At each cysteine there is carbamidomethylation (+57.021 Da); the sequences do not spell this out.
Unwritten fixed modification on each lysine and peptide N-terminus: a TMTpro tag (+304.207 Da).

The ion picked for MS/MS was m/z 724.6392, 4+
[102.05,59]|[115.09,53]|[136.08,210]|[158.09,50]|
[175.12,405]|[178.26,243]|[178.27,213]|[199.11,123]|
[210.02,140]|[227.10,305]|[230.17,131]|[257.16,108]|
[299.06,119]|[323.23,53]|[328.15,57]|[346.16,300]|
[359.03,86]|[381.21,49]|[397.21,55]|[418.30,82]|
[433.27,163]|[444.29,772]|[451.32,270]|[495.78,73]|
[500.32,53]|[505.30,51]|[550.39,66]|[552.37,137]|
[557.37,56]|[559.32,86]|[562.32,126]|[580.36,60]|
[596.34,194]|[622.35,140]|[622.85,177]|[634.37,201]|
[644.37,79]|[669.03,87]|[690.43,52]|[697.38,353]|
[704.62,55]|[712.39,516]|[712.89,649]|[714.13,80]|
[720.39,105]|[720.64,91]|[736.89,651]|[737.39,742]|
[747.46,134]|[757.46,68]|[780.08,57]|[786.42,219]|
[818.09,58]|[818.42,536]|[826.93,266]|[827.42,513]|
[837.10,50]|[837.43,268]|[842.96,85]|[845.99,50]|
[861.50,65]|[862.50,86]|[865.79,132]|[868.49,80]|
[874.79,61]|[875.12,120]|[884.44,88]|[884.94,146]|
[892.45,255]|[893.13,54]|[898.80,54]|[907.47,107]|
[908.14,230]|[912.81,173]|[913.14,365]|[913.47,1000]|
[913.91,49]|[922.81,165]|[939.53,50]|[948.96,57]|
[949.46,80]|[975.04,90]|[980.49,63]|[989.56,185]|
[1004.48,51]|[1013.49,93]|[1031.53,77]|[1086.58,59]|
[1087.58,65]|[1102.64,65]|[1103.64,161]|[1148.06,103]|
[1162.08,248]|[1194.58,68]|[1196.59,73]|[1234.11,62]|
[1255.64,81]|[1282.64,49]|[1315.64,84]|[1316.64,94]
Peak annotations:
* 175.12 = y1 +R
* 444.29 = y4 +GIV
* 559.32 = y5 +D
* 892.45 = y8 +GFE
* 712.39 = y12²⁺
* 826.93 = y15²⁺ +GGD
* 884.44 = y16²⁺ +D
* 948.96 = y17²⁺ +E
* 418.30 = b1 +I
* 500.32 = b6²⁺
* 622.35 = b8²⁺ +ED
* 736.89 = b11²⁺ +GGD
* 786.42 = b12²⁺ +V
* 842.96 = b13²⁺ +I
* 818.09 = b19³⁺
* 837.10 = b20³⁺ +G
* 874.79 = b21³⁺ +I
* 158.09 = y1-NH3
* 257.16 = y2-NH3
* 1031.53 = y9-NH3
* 1194.58 = y10-NH3
* 1004.48 = y18-NH3²⁺
* 557.37 = b2-NH3
* 102.05 = Imm-E
* 136.08 = Imm-Y
* 622.85 = b8²⁺ isotope
* 712.89 = y12²⁺ isotope
* 737.39 = b11²⁺ isotope
* 827.42 = y15²⁺ isotope
* 875.12 = b21³⁺ isotope
* 884.94 = y16²⁺ isotope
* 949.46 = y17²⁺ isotope
Peptide: IRPTVQEDGGDVIYRGFEDGIVR (confidence 0.99)
Elemental formula: C121[13C]7H204N34[15N]2O40
Mass error: +2.3 ppm
Measured neutral mass: 2894.528 Da
Stretches of unproven order: R2-Q6, G9-D11, Y14-R15, G16-E18

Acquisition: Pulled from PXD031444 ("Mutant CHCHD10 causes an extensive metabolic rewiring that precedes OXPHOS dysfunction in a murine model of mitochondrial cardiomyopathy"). organism=Mus musculus. Sample conditions: material: heart. Digested with trypsin. Which instrument and fragmentation? Orbitrap Fusion Lumos and HCD.